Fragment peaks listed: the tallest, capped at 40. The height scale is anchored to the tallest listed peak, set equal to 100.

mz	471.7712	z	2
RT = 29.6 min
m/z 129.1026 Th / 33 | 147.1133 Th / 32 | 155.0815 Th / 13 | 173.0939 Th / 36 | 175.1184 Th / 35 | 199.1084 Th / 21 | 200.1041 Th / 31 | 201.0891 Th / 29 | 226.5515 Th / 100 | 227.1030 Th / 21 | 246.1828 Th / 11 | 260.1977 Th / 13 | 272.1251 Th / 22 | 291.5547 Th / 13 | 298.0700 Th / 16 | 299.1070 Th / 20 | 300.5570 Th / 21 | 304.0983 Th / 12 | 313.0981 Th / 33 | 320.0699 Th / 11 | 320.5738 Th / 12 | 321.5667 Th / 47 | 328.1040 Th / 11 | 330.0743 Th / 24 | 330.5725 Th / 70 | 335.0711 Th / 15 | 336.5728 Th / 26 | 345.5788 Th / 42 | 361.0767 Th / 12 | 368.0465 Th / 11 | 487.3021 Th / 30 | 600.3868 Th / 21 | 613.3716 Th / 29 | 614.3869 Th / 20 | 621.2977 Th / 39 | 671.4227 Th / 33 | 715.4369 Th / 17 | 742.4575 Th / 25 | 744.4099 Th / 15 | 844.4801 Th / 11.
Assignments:
175.1184,y1 +R
487.3021,y4 +AQL
600.3868,y5 +I
671.4227,y6 +A
742.4575,y7 +A
201.0891,b2 +AE
272.1251,b3 +A
173.0939,a2
Putative peptide: AEAAIAQLR
Match probability: 0.99
Modified residues: none; Intensity explained: 22%; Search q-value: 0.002

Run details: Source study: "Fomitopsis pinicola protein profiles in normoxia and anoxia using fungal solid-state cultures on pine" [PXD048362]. Sample origin: Fomitopsis pinicola. Protein cleavage by trypsin. MS/MS acquired on Orbitrap Exploris 480.